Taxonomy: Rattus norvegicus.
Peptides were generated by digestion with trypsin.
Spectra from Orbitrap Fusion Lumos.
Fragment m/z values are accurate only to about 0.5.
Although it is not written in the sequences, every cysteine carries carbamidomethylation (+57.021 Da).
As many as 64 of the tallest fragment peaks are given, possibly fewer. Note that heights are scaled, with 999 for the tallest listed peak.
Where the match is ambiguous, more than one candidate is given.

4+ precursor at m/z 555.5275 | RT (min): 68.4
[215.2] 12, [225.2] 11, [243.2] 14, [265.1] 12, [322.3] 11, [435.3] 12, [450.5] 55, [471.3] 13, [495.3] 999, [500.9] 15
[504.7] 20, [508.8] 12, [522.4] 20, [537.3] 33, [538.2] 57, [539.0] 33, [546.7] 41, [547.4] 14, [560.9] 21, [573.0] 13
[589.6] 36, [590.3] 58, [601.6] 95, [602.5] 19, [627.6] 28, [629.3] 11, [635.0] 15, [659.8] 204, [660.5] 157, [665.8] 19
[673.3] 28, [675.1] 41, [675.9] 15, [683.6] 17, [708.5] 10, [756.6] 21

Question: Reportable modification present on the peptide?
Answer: No, nothing to report.

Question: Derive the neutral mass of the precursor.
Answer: 2218.081 Da, obtained as 4 × (m/z − 1.00728).

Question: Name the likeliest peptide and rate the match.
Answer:
1) ELPLSPAYFGEDGIFRHDR 0.99

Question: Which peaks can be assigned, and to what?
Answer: 504.7 y12^3, 560.9 y14^3, 601.6 y10^2, 627.6 y16^3, 659.8 y17^3, 660.5 b12^2, 675.1 y11^2, 756.6 y12^2